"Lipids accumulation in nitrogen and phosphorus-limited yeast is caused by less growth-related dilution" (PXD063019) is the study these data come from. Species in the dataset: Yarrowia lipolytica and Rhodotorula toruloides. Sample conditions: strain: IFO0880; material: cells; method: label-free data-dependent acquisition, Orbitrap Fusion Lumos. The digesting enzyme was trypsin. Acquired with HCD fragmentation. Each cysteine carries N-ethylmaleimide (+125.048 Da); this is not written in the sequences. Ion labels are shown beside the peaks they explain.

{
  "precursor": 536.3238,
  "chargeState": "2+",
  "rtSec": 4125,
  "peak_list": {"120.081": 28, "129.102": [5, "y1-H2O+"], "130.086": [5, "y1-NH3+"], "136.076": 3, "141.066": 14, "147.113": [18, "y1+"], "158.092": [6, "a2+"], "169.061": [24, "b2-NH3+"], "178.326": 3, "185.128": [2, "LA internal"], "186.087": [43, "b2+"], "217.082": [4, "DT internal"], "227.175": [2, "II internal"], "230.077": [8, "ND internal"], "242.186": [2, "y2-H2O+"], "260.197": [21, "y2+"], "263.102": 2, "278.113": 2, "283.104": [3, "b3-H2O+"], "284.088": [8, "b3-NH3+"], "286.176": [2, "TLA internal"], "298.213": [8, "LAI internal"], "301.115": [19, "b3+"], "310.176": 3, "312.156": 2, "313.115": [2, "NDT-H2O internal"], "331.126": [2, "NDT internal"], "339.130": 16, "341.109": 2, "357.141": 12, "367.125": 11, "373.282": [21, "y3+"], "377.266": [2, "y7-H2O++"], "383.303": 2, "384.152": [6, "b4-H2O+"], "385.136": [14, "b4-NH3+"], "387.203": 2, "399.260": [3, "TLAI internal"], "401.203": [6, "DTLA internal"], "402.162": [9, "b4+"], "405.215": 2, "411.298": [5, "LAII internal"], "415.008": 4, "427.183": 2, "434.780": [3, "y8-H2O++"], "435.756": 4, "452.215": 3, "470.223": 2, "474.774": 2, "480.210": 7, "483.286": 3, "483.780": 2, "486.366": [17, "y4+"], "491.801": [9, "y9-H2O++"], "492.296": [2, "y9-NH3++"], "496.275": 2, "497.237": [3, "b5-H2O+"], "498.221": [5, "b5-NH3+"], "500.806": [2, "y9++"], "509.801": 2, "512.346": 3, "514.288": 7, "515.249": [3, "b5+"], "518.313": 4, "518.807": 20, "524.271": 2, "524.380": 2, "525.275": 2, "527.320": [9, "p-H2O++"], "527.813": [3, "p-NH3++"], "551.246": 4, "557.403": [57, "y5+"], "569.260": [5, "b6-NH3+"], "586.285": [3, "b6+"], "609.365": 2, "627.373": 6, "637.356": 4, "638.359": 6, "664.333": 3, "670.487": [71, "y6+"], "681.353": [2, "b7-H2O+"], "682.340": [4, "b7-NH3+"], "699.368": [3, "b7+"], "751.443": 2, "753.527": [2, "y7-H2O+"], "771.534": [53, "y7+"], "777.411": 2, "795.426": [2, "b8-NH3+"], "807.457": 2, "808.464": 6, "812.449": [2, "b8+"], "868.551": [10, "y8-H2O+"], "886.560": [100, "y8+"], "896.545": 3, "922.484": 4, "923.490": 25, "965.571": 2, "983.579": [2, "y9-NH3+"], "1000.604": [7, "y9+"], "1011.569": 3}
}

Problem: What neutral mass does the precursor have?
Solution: A neutral mass of 1070.633 Da follows from (m/z − 1.00728) × 2.

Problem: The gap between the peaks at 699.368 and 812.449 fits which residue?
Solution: The difference is 113.081, which corresponds to leucine or isoleucine (L/I), residue mass 113.084.

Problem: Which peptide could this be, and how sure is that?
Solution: ANDTLAIILK
Chance of being right: 0.99
Alternative assignments: none in contention

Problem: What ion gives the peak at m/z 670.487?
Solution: The peak at m/z 670.487 is y6+: the last 6 residues (LAIILK), charge 1+.

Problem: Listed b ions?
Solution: b2, b3, b4, b5, b6, b7 and b8.

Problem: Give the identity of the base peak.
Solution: m/z 886.560 is identified as y8+, representing the last 8 residues (DTLAIILK), charge 1+.